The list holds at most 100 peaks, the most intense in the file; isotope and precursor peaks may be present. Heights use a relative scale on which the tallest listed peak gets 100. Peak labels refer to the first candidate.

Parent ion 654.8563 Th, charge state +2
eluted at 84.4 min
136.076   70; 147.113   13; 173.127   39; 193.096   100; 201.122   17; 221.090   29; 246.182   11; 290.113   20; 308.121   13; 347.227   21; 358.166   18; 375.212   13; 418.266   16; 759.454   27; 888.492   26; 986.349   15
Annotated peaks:
147.113,y1
246.182,y2
347.227,y3
418.266,y4
759.454,y7
888.492,y8
221.090,b2
308.121,b3
290.113,b3-H2O
193.096,a2
173.127,internal SL-CO
201.122,internal SL
136.076,Y immonium
Peptide call: GYSLEDLLATVK (99%)
PTMs: none
Monoisotopic mass: 1307.6973 Da
Share of listed intensity explained: 90%
Backbone bonds with an ion: 8 of 11

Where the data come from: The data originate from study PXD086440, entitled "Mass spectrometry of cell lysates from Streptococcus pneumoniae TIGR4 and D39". Species listed for the study: Streptococcus pneumoniae TIGR4 and Streptococcus pneumoniae D39. Filtered lysates separated on Superdex 75 SEC; fractions 4-5 concentrated (10 kDa cutoff), run on 12% SDS-PAGE, Coomassie-stained bands excised and trypsin-digested; LC-MS/MS on Q Exactive HF. Experimental condition: strain: D39; genotype: wild type; material: cell lysate; extract: size-exclusion fractions 4-5, >10 kDa, SDS-PAGE band. The sample was digested using trypsin. Instrument | Q Exactive HF.